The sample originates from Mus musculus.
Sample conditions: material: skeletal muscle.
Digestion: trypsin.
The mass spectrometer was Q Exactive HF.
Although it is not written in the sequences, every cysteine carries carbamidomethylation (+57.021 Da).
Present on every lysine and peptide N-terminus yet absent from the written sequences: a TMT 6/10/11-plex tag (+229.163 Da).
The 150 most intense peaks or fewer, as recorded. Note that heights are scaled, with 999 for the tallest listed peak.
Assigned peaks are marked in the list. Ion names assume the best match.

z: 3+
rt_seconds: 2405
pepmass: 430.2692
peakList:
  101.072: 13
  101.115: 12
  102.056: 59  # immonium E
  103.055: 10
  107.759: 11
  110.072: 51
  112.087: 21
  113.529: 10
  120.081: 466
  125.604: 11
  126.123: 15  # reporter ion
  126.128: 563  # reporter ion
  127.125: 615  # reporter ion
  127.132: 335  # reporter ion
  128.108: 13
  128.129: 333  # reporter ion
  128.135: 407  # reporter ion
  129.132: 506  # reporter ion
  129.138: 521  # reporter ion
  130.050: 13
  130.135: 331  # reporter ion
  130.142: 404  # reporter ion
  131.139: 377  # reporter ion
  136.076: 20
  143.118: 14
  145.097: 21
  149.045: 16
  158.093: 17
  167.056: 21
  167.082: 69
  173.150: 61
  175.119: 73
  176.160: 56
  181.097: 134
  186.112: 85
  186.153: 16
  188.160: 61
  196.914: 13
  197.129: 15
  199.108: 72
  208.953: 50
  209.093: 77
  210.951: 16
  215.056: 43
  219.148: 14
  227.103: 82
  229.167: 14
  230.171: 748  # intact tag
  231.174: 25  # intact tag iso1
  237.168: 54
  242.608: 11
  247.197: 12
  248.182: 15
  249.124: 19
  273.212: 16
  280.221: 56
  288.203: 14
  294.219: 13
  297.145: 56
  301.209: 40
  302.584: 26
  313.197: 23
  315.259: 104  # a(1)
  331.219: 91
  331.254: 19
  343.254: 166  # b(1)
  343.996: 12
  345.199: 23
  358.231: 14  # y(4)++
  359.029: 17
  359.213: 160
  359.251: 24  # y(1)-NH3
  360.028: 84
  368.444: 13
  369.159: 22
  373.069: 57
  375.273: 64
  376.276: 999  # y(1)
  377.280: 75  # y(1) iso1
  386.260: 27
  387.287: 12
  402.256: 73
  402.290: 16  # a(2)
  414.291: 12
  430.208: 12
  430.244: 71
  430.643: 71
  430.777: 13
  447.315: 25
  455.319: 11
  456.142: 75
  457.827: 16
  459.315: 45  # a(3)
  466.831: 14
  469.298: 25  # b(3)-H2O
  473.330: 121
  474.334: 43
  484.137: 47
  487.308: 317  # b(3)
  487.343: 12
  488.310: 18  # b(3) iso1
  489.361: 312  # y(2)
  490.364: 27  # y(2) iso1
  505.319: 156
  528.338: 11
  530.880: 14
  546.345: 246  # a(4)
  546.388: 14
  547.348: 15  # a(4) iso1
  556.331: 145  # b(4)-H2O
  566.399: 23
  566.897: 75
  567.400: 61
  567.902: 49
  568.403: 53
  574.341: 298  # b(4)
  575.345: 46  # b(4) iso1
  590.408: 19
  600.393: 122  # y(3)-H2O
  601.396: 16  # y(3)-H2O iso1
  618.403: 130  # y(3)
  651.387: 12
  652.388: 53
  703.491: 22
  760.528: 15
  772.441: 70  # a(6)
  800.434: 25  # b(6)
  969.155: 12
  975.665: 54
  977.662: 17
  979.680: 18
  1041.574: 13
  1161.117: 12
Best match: ISGSPEIK [firm, 99%]
PTMs: only the fixed ones
Calculated monoisotopic mass: 1287.7804 Da
Precursor error: +4.2 ppm
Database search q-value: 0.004
Protein's organism: Mus musculus
Neutral mass: 1287.786 Da
Order taken from the database: S2-G3